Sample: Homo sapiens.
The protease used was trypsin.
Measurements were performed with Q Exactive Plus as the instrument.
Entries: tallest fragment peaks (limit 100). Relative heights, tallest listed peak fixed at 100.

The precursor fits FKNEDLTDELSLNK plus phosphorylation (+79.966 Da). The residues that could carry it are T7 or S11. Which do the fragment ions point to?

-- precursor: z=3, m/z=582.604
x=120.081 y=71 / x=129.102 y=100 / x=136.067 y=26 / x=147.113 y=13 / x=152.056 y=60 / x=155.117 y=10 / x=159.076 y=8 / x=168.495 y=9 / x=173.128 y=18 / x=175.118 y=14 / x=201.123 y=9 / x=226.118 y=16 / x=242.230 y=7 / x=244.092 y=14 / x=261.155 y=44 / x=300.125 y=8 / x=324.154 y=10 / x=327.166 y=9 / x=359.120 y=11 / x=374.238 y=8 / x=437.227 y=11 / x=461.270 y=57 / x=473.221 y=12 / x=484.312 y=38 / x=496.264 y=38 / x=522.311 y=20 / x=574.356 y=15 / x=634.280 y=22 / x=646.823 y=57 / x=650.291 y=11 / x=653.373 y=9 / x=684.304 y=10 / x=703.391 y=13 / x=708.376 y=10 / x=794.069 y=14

For y4 at 461.270, y5 at 574.356 and y6 at 703.391, T7 gives a match and placement on S11 gives none. T7 carries the modification: FKNEDLT[Phospho]DELSLNK.

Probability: 0.99
Ion assignments: 147.113 y1, 261.155 y2, 374.238 y3, 461.270 y4, 574.356 y5, 703.391 y6, 634.280 b5, 129.102 y1-H2O, 473.221 b8-H3PO4^2, 359.120 NED internal, 120.081 immonium F